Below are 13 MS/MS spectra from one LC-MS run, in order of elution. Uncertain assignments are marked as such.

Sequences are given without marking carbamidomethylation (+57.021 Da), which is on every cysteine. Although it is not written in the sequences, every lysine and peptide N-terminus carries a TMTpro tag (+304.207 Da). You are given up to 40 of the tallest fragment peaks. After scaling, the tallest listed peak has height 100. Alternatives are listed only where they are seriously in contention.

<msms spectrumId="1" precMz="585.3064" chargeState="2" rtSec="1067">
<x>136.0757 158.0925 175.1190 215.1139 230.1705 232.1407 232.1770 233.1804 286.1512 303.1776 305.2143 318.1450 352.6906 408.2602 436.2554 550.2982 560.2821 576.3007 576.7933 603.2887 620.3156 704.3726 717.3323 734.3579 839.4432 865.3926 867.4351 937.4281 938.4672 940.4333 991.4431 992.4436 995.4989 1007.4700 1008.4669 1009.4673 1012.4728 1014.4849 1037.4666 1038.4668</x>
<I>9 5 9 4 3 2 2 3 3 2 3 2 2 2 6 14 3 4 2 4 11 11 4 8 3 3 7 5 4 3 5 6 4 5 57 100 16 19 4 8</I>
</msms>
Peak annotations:
y1 +R 175.12
y2 +G 232.14
y3 +A 303.18
y6 +PGY 620.32
y7 +N 734.36
b1 +M 436.26
b2 +N 550.30
b4 +PG 704.37
b5 +Y 867.44
b6 +A 938.47
b7 +G 995.50
y1-NH3 158.09
y2-NH3 215.11
y3-NH3 286.15
y6-NH3 603.29
y7-NH3 717.33
a1 408.26
a5 839.44
precursor-H2O 2+ 576.30
precursor-NH3 2+ 576.79
internal PGY 318.15
imm Y 136.08
tag ion 305.21
Putative IDs:
1) MNPGYAGR | 99%
Theoretical neutral mass: 1168.5984 Da | Termini: one end was not made by the enzyme

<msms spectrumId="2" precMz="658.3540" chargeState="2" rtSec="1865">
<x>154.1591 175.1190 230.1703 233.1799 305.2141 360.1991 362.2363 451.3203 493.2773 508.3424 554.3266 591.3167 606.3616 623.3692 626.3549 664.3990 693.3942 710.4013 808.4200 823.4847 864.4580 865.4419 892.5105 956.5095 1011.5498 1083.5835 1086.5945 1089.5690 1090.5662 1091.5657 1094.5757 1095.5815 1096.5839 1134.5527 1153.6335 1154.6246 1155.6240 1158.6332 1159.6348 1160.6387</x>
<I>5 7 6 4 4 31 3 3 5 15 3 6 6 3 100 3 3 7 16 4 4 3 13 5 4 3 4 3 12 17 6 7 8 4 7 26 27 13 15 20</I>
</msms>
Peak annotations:
y1 +R 175.12
y3 +GQ 360.20
y7 864.46
b5 956.51
b3-CH4SO 664.40
b4-H2O 823.48
b5-CH4SO 892.51
precursor-CH4SO 2+ 626.35
tag ion 305.21
Putative IDs:
1) M(ox)LYLDGQR | 45%

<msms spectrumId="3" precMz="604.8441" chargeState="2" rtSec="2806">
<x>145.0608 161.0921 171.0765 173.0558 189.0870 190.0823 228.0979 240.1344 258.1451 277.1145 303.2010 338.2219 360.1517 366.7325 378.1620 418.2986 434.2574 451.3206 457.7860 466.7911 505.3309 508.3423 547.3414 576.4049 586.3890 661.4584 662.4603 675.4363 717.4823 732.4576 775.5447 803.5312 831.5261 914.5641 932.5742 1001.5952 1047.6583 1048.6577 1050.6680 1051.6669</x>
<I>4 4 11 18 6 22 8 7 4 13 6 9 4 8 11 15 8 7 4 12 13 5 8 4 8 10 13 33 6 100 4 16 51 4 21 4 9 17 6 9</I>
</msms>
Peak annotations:
y2 +GN 190.08
y3 +S 277.11
y4 +T 378.16
b1 +I 418.30
b2 +S 505.33
b4 +VA 675.44
b5 +G 732.46
b6 +V 831.53
b7 +T 932.57
y2-NH3 173.06
y4-H2O 360.15
b3-H2O 586.39
b7-H2O 914.56
b8-H2O 1001.60
a3 576.40
a6 803.53
internal SG 145.06
internal TS-CO 161.09
internal TS-H2O 171.08
internal TS 189.09
internal SVA-H2O 240.13
internal SVA 258.15
Putative IDs:
1) ISVAGVTSGN | 99%
Theoretical neutral mass: 1207.6733 Da | Termini: one end was not made by the enzyme

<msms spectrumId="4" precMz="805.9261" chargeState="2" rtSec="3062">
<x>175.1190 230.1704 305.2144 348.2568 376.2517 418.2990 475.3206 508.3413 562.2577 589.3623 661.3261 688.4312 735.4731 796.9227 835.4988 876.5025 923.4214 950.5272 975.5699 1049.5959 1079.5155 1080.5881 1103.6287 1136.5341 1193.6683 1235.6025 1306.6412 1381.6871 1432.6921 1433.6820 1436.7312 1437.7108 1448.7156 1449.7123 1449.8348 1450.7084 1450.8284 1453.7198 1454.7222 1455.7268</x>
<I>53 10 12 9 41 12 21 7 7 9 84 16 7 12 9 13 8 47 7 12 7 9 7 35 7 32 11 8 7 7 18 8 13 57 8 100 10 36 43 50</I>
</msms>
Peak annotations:
y1 +R 175.12
y5 562.26
y6 +V 661.33
y8 +FD 923.42
y10 +GV 1079.52
y11 +G 1136.53
y12 +V 1235.60
b1 +A 376.25
b2 +V 475.32
b4 +GG 589.36
b5 +V 688.43
b6 +F 835.50
b7 +D 950.53
b8 +V 1049.60
b12 1436.73
a1 348.26
precursor-H2O 2+ 796.92
tag ion 305.21
Putative IDs:
1) AVGGVFDVSNADR | 99%
Theoretical neutral mass: 1609.8385 Da | Termini: one end was not made by the enzyme

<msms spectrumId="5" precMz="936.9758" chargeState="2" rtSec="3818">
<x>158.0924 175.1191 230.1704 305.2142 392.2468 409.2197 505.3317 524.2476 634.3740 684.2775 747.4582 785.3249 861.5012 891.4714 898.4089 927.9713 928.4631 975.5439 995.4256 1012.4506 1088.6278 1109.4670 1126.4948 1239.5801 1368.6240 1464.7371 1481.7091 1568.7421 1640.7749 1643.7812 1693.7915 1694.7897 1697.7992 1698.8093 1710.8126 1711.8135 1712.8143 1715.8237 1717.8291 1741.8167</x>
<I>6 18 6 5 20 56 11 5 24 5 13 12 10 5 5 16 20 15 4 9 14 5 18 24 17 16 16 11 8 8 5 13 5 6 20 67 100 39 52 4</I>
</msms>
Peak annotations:
y1 +R 175.12
y3 +SF 409.22
y4 +D 524.25
y5 +C 684.28
y6 +T 785.32
y7 +I 898.41
y8 +N 1012.45
y9 +N 1126.49
y10 +I 1239.58
y11 +E 1368.62
y12 +I 1481.71
b1 +S 392.25
b2 +I 505.33
b3 +E 634.37
b4 +I 747.46
b5 +N 861.50
b6 +N 975.54
b7 +I 1088.63
b10 +TCD 1464.74
y1-NH3 158.09
y8-NH3 995.43
y9-NH3 1109.47
precursor-H2O 2+ 927.97
precursor-NH3 2+ 928.46
tag ion 305.21
Putative IDs:
1) SIEINNITCDSFR | 99%
Theoretical neutral mass: 1871.9372 Da | Termini: one end was not made by the enzyme

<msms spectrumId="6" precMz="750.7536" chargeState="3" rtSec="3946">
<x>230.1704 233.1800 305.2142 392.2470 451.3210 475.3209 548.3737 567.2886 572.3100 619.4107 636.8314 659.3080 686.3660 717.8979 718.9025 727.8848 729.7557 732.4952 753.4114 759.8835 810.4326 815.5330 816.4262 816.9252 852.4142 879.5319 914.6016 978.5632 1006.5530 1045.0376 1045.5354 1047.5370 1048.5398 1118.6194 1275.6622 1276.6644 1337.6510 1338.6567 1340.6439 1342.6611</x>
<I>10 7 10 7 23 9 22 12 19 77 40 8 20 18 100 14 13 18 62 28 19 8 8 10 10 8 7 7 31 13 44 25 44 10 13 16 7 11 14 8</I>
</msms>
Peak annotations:
y1 +K 451.32
y3 +PA 619.41
y4 +L 732.50
y5 +M(ox) 879.53
b2 +GL 475.32
b4 +YD 753.41
b5 +G 810.43
b7 +PV 1006.55
b8 2+ +H 572.31
b9 2+ +E 636.83
b10 2+ +V 686.37
b11 2+ +M(ox) 759.88
b12 2+ +L 816.43
y5-CH4SO 815.53
y6-CH4SO 914.60
a7 978.56
tag ion 305.21
b12 2+ M+1 816.93
Putative IDs:
1) GLYDGPVHEVM(ox)LPAK | 99%
Theoretical neutral mass: 2249.2375 Da

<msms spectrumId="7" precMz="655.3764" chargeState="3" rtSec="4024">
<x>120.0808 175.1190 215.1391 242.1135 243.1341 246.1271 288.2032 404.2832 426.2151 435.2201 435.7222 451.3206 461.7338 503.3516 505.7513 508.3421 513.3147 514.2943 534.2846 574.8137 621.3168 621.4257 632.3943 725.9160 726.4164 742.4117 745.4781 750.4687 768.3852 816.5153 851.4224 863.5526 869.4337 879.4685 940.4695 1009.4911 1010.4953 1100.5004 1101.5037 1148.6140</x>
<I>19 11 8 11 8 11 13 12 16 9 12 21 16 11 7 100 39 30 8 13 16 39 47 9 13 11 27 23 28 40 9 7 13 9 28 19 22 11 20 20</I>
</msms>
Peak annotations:
y1 +R 175.12
y2 +L 288.20
y4 +PQ(deam) 514.29
y6 +LD 742.41
y7 +H 879.47
y10 +PAT 1148.61
b1 +V 404.28
b2 +V 503.35
b3 +E 632.39
b4 +I 745.48
b5 +A 816.52
b11 2+ 725.92
b11 2+ M+1 726.42
Putative IDs:
1) VVEIAPATHLDPQ(deam)LR | 80%

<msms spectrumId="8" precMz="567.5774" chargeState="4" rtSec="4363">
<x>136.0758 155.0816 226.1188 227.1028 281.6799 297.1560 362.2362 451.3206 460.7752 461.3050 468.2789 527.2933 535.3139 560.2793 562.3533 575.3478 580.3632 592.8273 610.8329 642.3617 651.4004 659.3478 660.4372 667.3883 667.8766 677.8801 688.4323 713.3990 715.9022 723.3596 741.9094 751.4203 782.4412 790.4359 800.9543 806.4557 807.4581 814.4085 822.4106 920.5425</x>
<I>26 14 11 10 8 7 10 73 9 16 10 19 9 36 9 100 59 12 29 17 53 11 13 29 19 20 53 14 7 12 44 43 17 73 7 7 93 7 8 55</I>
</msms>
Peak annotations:
y1 +K 451.32
y2 +E 580.36
y8 2+ 592.83
y9 2+ +V 642.36
y10 2+ +A 677.88
y11 2+ +A 713.40
y12 2+ +G 741.91
y13 2+ +P 790.44
b1 +G 362.24
b2 +V 461.31
b3 +N 575.35
b4 +L 688.43
y2-H2O 562.35
y2-H2O 2+ 281.68
a4 660.44
internal PG 155.08
internal PGA 226.12
internal PGAA 297.16
Putative IDs:
1) GVNLPGAAVDLPAVSEK + a sodium ion in place of a proton (+21.982 Da) (site open) | 90%

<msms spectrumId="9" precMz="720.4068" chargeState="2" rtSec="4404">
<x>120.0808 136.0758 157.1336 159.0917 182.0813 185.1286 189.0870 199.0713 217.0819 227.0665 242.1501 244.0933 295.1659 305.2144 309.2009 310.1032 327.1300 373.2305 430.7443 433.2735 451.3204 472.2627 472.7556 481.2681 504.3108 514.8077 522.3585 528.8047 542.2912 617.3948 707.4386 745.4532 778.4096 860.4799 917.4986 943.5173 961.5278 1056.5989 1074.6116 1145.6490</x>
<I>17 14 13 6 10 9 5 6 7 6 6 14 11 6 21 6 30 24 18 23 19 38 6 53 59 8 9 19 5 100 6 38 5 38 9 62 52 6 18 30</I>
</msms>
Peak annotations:
y1 +Y 182.08
y2 +L 295.17
b1 +Q 433.27
b2 +A 504.31
b3 +L 617.39
b4 +Q 745.45
b5 +D 860.48
b6 +T 961.53
b7 +L 1074.61
b8 +A 1145.65
b6-H2O 943.52
b7-H2O 1056.60
internal AL-CO 157.13
internal AL 185.13
internal DT-CO 189.09
internal DT-H2O 199.07
internal DT 217.08
internal LQ 242.15
internal QD 244.09
imm Y 136.08
tag ion 305.21
Putative IDs:
1) QALQDTLALY | 99%
Theoretical neutral mass: 1438.7992 Da | Termini: one end was not made by the enzyme

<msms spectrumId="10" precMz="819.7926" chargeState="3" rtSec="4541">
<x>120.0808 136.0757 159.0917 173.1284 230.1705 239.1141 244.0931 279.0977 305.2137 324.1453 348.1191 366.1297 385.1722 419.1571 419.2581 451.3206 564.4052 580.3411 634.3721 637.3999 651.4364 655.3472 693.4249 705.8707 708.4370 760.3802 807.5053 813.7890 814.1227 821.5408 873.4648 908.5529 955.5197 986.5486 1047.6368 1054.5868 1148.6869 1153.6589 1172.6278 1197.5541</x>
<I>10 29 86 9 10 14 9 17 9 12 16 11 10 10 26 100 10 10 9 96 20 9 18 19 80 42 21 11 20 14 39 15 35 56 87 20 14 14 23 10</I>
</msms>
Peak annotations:
y1 +K 451.32
y2 +I 564.41
y3 +S 651.44
y5 +GI 821.54
y7 +PE 1047.64
y8 +T 1148.69
b1 +N 419.26
b4 +PED 760.38
b5 +L 873.46
b6 +I 986.55
b7 +W 1172.63
b8 2+ +H 655.35
b9 2+ +T 705.87
y9-H2O 2+ 634.37
precursor-H2O 3+ 813.79
precursor-NH3 3+ 814.12
internal HT 239.11
internal WH 324.15
internal TPEG 385.17
imm W 159.09
tag ion 305.21
Putative IDs:
1) NPEDLIWHTPEGISIK | 99%
Theoretical neutral mass: 2456.3561 Da

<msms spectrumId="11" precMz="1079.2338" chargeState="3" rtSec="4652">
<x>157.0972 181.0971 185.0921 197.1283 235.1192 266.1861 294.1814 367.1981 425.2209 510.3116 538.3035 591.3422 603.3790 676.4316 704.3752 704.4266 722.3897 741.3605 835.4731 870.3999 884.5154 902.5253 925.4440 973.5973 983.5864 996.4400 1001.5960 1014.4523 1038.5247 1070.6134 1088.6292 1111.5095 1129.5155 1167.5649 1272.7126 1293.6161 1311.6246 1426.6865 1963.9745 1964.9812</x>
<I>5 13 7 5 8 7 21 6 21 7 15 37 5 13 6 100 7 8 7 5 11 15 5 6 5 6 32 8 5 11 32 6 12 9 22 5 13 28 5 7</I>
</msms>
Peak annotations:
y10 1129.52
y13 +PTV 1426.69
y18 1963.97
b3 +GTQ 591.34
b4 +L 704.43
b6 +PT 902.53
b7 +V 1001.60
b8 +S 1088.63
b10 +PS 1272.71
y2-H2O 185.09
y9-H2O 1014.45
y10-H2O 1111.51
y12-H2O 1311.62
b6-H2O 884.52
b7-H2O 983.59
b8-H2O 1070.61
a4 676.43
a7 973.60
internal PV 197.13
internal PH 235.12
internal PPV 294.18
internal PPVM 425.22
internal PPVMI 538.30
internal PHTEYI 741.36
y18 M+1 1964.98
Putative IDs:
1) GTQLPTVSPSPPVMIPTVPHTEYIEGSP | 90%
Theoretical neutral mass: 3234.6807 Da

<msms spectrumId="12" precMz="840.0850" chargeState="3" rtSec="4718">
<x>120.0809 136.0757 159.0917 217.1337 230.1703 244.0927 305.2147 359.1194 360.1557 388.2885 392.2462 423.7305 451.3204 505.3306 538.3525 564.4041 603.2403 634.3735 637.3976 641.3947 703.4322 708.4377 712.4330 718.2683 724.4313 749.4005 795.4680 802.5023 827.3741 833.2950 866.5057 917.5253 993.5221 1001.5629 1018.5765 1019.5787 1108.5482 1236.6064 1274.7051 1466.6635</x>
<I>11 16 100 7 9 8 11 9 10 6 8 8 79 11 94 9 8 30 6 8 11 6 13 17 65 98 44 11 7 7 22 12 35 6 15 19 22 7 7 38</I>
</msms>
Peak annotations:
y1 +K 451.32
y2 +S 538.35
y3 +W 724.43
y4 +A 795.47
y5 +A 866.51
b1 +S 392.25
b2 +I 505.33
b3 +E 634.37
b4 +D 749.40
b6 +PF 993.52
b7 +D 1108.55
b8 +Q 1236.61
b10 +DD 1466.66
internal DQ 244.09
internal DQD 359.12
internal DPF 360.16
internal PFDQD 603.24
internal PFDQDD 718.27
imm F 120.08
imm W 159.09
tag ion 305.21
Putative IDs:
1) SIEDPFDQDDWAAWSK | 99%
Theoretical neutral mass: 2517.2309 Da | Termini: one end was not made by the enzyme

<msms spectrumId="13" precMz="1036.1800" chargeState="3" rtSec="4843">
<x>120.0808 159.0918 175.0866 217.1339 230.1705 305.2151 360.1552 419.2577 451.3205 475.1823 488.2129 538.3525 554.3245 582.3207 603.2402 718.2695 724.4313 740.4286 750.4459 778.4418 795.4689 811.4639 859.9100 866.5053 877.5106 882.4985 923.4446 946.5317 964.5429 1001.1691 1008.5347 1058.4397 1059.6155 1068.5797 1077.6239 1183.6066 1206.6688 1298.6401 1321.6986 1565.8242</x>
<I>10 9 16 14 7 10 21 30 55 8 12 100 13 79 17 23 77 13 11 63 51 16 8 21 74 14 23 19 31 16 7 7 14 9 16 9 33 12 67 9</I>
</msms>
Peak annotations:
y1 +K 451.32
y2 +S 538.35
y3 +W 724.43
y4 +A 795.47
y5 +A 866.51
y6 +W(ox) 1068.58
y7 +D 1183.61
y8 +D 1298.64
b1 +N 419.26
b2 +Y 582.32
b4 +PV 778.44
b5 +V 877.51
b6 +S 964.54
b7 +I 1077.62
b8 +E 1206.67
b9 +D 1321.70
b11 +PF 1565.82
b6-H2O 946.53
b7-H2O 1059.62
a2 554.32
a4 750.45
internal DPF 360.16
internal DPFD 475.18
internal PFDQ 488.21
internal PFDQD 603.24
internal PFDQDD 718.27
imm F 120.08
imm W 159.09
tag ion 305.22
Putative IDs:
1) NYPVVSIEDPFDQDDW(ox)AAWSK | 60%
2) NYPVVSIEDPFDQDDWAAW(ox)SK | 10%
These differ only in where the modification sits.

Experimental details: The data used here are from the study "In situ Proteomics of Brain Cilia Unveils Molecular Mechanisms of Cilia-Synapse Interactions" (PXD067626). Sample: Mus musculus. Sample details: extract: streptavidin-enriched biotinylated proteins; fraction: fraction 6. The protease here was trypsin. The technique used to fragment the peptides was HCD.